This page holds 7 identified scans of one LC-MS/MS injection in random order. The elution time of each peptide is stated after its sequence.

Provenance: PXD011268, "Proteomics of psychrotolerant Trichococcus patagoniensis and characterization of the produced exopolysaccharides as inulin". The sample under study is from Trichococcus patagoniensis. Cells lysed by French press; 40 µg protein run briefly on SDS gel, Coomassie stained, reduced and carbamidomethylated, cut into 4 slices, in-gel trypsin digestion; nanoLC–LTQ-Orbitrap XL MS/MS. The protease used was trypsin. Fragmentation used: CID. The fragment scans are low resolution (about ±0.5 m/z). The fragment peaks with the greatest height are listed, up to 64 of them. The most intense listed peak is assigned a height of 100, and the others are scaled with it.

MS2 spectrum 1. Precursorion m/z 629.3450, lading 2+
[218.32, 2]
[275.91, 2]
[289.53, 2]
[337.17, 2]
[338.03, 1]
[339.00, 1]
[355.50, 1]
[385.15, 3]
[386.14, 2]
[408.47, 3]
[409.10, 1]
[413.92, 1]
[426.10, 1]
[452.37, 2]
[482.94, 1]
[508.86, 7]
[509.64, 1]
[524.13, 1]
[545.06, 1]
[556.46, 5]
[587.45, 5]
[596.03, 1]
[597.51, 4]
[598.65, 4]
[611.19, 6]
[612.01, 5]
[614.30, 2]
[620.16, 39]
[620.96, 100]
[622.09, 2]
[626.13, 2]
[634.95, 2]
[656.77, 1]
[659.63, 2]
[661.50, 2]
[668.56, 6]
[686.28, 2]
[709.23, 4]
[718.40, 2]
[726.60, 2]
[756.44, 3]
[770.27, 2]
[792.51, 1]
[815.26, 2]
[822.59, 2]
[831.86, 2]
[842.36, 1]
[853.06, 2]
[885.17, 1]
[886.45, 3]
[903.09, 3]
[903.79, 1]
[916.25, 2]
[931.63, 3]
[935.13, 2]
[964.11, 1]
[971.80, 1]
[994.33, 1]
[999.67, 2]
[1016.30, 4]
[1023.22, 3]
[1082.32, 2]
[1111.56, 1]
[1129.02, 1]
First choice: QLLANGEKDAAK
Certainty: confident
Fragment matches:
| m/z | ion |
|---|---|
| 508.86 | y10 2+ |
| 620.16 | precursor-H2O 2+ |
| 709.23 | b7-NH3 |
| 903.09 | y9 |
| 1016.30 | y10 |
| 1023.22 | b10-NH3 |
RT (min): 12.4

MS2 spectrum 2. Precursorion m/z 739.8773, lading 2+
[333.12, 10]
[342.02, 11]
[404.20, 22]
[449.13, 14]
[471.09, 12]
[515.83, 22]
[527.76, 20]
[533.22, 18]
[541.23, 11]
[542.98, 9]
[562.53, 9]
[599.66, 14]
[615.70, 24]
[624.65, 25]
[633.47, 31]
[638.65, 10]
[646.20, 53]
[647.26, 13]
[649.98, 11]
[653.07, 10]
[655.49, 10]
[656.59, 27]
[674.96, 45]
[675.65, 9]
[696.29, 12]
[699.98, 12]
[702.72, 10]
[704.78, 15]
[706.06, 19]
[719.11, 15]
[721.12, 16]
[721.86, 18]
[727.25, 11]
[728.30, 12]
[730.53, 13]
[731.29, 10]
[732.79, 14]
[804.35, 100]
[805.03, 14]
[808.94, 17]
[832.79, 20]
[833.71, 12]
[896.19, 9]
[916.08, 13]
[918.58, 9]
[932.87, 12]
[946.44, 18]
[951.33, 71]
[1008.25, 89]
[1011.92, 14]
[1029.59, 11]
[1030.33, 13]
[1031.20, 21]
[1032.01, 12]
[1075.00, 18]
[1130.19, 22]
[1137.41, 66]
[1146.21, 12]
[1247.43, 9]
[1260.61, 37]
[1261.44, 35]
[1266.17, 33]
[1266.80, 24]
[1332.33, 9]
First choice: VLEEGFASLEADAK
Certainty: confident
Fragment matches:
| m/z | ion |
|---|---|
| 333.12 | y3 |
| 342.02 | b3 |
| 404.20 | y4 |
| 471.09 | b4 |
| 533.22 | y5 |
| 633.47 | y12 2+ |
| 646.20 | y6 |
| 674.96 | b6 |
| 728.30 | b7-H2O |
| 804.35 | y8 |
| 946.44 | b9 |
| 951.33 | y9 |
| 1008.25 | y10 |
| 1137.41 | y11 |
| 1266.17 | y12 |
| 1332.33 | b13 |
RT (min): 34.1

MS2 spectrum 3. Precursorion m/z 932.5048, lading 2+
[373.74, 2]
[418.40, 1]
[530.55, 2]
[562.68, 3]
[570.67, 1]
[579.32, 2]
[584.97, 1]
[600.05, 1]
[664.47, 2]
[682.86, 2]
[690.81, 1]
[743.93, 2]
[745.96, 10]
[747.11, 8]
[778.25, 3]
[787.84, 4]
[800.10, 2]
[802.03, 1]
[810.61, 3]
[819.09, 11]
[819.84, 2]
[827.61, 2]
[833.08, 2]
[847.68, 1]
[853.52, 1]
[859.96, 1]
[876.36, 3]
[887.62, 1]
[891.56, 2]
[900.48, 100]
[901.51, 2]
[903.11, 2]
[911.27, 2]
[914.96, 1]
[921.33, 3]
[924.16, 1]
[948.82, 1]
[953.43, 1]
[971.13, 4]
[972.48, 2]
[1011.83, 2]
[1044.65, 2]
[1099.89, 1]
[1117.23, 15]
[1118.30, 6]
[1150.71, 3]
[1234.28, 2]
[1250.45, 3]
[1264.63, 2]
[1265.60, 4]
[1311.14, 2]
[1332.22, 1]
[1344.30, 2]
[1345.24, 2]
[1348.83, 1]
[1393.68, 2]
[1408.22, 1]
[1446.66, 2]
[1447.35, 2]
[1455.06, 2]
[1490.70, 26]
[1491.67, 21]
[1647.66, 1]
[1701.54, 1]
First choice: LLM(ox)PEFPVEKFVEAAK
Certainty: confident
Fragment matches:
| m/z | ion |
|---|---|
| 745.96 | y13 2+ |
| 819.09 | y14 2+ |
| 876.36 | y15 2+ |
| 921.33 | y8 |
| 1117.23 | y10 |
| 1118.30 | y10 isotope |
| 1490.70 | y13 |
| 1491.67 | y13 isotope |
RT (min): 45.3

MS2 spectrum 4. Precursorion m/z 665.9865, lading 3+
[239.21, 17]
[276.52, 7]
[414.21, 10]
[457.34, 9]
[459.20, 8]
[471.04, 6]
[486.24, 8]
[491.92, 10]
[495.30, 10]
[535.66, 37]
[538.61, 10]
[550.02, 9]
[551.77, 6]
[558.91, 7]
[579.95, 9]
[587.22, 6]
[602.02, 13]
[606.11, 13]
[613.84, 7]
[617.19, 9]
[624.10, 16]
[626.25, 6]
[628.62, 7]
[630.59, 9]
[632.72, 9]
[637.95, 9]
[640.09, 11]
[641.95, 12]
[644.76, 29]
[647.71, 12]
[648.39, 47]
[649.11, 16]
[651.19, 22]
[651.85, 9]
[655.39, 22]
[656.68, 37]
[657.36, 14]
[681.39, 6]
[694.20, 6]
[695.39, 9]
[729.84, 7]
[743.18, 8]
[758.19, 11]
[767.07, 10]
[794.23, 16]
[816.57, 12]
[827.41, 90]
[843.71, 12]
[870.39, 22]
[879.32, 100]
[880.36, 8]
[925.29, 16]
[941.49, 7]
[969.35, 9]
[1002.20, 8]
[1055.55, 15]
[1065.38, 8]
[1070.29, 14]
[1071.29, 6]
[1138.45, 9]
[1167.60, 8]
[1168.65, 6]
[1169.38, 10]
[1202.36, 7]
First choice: THASNIAVM(ox)EVPHEETSK
Certainty: confident
Fragment matches:
| m/z | ion |
|---|---|
| 239.21 | b2 |
| 414.21 | y7 2+ |
| 471.04 | b9 2+ |
| 535.66 | b10 2+ |
| 602.02 | y10 2+ |
| 624.10 | b6 |
| 651.19 | y11 2+ |
| 695.39 | b7 |
| 743.18 | y13 2+ |
| 767.07 | b14 2+ |
| 794.23 | b8 |
| 827.41 | y7 |
| 843.71 | y15 2+ |
| 879.32 | y16 2+ |
| 925.29 | b17 2+ |
| 941.49 | b9 |
| 1055.55 | y9 |
| 1070.29 | b10 |
| 1071.29 | b10 isotope |
| 1169.38 | b11 |
| 1202.36 | y10 |
RT (min): 16.2

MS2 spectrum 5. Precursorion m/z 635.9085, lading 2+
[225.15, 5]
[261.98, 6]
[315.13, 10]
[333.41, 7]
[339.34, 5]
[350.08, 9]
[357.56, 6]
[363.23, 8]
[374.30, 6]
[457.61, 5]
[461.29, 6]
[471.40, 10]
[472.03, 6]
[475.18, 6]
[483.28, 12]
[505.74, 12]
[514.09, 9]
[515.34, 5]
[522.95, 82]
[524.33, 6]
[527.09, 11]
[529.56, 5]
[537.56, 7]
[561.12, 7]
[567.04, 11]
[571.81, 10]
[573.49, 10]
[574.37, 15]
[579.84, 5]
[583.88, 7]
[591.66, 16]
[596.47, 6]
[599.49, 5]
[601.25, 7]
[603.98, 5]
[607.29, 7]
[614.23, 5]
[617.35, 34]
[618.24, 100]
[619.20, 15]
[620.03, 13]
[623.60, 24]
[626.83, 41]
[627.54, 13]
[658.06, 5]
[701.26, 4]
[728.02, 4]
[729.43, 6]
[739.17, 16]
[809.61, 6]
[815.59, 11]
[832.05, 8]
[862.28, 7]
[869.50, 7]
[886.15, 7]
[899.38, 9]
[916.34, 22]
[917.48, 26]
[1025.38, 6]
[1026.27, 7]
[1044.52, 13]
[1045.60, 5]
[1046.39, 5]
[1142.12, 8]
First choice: LIKTQLLSGGLK
Certainty: confident
Fragment matches:
| m/z | ion |
|---|---|
| 374.30 | y4 |
| 461.29 | y5 |
| 522.95 | y10 2+ |
| 574.37 | y6 |
| 626.83 | precursor-H2O 2+ |
| 815.59 | y8 |
| 869.50 | a8 |
| 899.38 | y9-NH3 |
| 916.34 | y9 |
| 1044.52 | y10 |
| 1045.60 | y10 isotope |
RT (min): 27.8

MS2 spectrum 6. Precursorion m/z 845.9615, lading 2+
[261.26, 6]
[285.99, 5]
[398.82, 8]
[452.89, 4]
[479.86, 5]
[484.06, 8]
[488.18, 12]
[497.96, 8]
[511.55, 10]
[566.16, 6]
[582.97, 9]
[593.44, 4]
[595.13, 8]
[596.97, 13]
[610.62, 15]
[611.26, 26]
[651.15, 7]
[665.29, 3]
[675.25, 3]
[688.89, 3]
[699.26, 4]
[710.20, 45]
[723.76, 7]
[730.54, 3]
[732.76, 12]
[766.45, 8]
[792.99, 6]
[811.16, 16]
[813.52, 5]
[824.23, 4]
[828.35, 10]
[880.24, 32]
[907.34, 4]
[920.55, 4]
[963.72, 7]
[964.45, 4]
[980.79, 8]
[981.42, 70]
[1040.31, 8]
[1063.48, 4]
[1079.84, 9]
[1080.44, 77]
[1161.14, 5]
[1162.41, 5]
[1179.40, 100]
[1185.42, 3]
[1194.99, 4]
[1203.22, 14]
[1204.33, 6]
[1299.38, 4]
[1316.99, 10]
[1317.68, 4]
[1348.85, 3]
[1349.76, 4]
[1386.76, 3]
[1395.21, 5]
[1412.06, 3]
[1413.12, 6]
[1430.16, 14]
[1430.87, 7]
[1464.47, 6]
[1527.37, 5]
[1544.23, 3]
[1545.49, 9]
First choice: LIDGIVVTNDYNLNK
Certainty: confident
Fragment matches:
| m/z | ion |
|---|---|
| 398.82 | b4 |
| 484.06 | a5 |
| 488.18 | y4 |
| 611.26 | b6 |
| 651.15 | y5 |
| 675.25 | y12 2+ |
| 710.20 | b7 |
| 732.76 | y13 2+ |
| 766.45 | y6 |
| 811.16 | b8 |
| 880.24 | y7 |
| 907.34 | b9-H2O |
| 981.42 | y8 |
| 1040.31 | b10 |
| 1063.48 | y9-NH3 |
| 1080.44 | y9 |
| 1162.41 | y10-NH3 |
| 1179.40 | y10 |
| 1185.42 | b11-H2O |
| 1203.22 | b11 |
| 1204.33 | b11 isotope |
| 1299.38 | b12-H2O |
| 1317.68 | b12 |
| 1464.47 | y13 |
RT (min): 34.6

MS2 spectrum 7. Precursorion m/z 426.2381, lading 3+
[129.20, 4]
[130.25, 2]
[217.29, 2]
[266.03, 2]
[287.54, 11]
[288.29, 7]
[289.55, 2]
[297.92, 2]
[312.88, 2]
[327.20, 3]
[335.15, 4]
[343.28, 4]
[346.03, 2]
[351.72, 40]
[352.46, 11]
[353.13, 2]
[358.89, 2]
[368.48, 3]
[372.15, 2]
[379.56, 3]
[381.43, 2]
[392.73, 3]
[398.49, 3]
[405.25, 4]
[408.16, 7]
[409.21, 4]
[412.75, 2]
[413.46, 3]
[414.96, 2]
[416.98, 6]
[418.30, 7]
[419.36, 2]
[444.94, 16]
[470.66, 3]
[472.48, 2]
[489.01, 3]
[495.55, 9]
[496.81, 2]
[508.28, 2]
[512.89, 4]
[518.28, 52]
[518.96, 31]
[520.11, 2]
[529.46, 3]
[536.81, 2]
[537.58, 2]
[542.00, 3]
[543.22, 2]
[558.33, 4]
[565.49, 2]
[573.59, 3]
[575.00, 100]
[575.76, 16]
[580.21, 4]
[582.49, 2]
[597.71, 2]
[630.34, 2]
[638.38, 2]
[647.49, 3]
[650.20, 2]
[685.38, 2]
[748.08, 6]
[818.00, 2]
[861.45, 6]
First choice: KLFGEEREIR
Certainty: confident
Fragment matches:
| m/z | ion |
|---|---|
| 287.54 | b7 3+ or y4 2+ |
| 351.72 | y5 2+ |
| 352.46 | b6 2+ |
| 372.15 | b3-NH3 |
| 444.94 | y7 2+ |
| 495.55 | b8 2+ |
| 518.28 | y8 2+ |
| 575.00 | y9 2+ |
RT (min): 18.7